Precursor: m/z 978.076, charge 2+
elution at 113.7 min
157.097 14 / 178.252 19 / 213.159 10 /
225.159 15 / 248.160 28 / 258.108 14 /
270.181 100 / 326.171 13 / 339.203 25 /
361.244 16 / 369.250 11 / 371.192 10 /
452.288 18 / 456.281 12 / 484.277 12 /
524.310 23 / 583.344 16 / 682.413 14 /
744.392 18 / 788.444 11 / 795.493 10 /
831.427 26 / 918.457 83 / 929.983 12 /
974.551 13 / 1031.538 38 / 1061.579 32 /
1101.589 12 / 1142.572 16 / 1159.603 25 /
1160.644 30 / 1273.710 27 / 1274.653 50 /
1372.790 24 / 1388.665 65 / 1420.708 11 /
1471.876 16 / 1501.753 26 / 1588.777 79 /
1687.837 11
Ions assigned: 788.44 = y7+ | 974.55 = y9+ +SV | 1061.58 = y10+ +S | 1160.64 = y11+ +V | 1372.79 = y13+ +VL | 1471.88 = y14+ +V | 258.11 = b3+ +GEA | 371.19 = b4+ +L | 484.28 = b5+ +L | 583.34 = b6+ +V | 682.41 = b7+ +V | 795.49 = b8+ +L | 456.28 = a5+
Proposed sequence: GEALLVVLVSSVTEANIIK [confident]
Modified residues: none; Molecular formula: C88H155N21O28; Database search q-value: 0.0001; Precursor neutral mass: 1954.137 Da; Stretches of unproven order: G1-A3, S11-V12, T13-K19

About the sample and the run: Conditions of this sample: organism: Saccharomyces cerevisiae. Cleavage enzyme: trypsin. How were the ions fragmented? By HCD.